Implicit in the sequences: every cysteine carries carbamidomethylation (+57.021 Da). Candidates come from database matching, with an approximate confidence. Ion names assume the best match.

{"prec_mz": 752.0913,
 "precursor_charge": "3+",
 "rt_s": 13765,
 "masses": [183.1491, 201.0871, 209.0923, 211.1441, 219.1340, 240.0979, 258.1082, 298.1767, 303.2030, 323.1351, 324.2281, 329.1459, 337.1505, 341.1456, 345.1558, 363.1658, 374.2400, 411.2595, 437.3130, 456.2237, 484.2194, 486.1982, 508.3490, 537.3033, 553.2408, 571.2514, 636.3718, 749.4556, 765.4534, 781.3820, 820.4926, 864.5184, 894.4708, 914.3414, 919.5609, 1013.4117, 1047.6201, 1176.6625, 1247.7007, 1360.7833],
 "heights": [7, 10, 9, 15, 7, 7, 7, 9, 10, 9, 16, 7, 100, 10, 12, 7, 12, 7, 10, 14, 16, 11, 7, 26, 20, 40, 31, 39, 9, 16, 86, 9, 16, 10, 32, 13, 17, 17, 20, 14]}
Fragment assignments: 303.20 -> y_3 +GVK, 374.24 -> y_4 +A, 537.30 -> y_5 +Y, 636.37 -> y_6 +V, 749.46 -> y_7 +I, 820.49 -> y_8 +A, 919.56 -> y_9 +V, 1047.62 -> y_10 +Q, 1176.66 -> y_11 +E, 1247.70 -> y_12 +A, 1360.78 -> y_13 +L, 209.09 -> b_2 +[Gln->pyro-Glu]-QP, 337.15 -> b_3 +Q, 484.22 -> b_4 +F, 571.25 -> b_5 +S, 781.38 -> b_7 +PL, 894.47 -> b_8 +I, 553.24 -> b_5-H2O, 456.22 -> a_4, 183.15 -> PL-CO internal, 201.09 -> AE internal, 211.14 -> PL internal, 240.10 -> EQ-H2O internal, 258.11 -> EQ internal, 298.18 -> SPL internal, 324.23 -> PLI internal, 329.15 -> AEQ internal, 345.16 -> QFS-H2O internal, 363.17 -> QFS internal, 411.26 -> SPLI internal, 437.31 -> PLIL internal, 508.35 -> PLILA internal
Shortlist:
1. [Gln->pyro-Glu]-QPQFSPLILAEQVAIVYAGVK (near certain, 99%)
PTMs: cyclisation to pyroglutamate on the N-terminus; Chemical formula: C107H168N24O29

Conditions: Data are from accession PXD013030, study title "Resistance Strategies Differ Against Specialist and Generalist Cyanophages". The sample: organism: Synechococcus; treatment: cyanophage infection. The proteins underwent trypsin digestion. Instrument: Q Exactive, HCD.